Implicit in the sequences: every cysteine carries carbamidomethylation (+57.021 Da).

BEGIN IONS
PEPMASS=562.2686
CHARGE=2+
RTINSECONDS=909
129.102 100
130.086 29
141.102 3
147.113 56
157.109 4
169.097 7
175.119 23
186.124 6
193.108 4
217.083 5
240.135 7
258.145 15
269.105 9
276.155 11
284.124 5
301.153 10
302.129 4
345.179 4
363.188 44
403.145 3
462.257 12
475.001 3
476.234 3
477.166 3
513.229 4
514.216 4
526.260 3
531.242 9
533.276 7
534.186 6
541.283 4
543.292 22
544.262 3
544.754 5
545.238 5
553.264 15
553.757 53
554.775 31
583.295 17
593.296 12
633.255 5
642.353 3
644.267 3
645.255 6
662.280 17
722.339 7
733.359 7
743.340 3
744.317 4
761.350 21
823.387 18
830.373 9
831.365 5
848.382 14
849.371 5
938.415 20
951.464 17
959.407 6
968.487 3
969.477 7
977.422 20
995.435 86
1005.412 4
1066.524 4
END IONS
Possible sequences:
1. KGDTEMVSEK 0.99
Modifications: none
Formula: C45H78N12O19S
Calculated mass: 1122.5227 Da
Precursor mass error: -0.0 ppm
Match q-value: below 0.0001
Fragment annotation:
| m/z | ion |
|---|---|
| 129.10 | y1-18 |
| 130.09 | y1-17 |
| 147.11 | y1 |
| 169.10 | b2-17 |
| 186.12 | b2 |
| 217.08 | int DT |
| 258.15 | y2-18 |
| 276.16 | y2 |
| 284.12 | b3-17 |
| 301.15 | b3 |
| 345.18 | y3-18 |
| 363.19 | y3 |
| 403.15 | int GDTE |
| 462.26 | y4 |
| 477.17 | int DTEM |
| 513.23 | b5-18 |
| 514.22 | b5-17 |
| 531.24 | b5 |
| 553.26 | prec-18(2+) |
| 553.76 | prec-17(2+) |
| 593.30 | y5 |
| 644.27 | b6-18 |
| 645.26 | b6-17 |
| 662.28 | b6 |
| 722.34 | y6 |
| 733.36 | a7 |
| 743.34 | b7-18 |
| 744.32 | b7-17 |
| 761.35 | b7 |
| 823.39 | y7 |
| 830.37 | b8-18 |
| 848.38 | b8 |
| 938.42 | y8 |
| 959.41 | b9-18 |
| 977.42 | b9 |
| 995.44 | y9 |

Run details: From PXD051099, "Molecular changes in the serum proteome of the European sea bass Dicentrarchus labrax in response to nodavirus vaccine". This sample is of Dicentrarchus labrax origin. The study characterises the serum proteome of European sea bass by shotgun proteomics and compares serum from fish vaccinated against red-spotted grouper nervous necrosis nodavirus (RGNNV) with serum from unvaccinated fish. The sample: material: blood serum. Digestion of the proteins employed trypsin. Instrument: Orbitrap Exploris 480.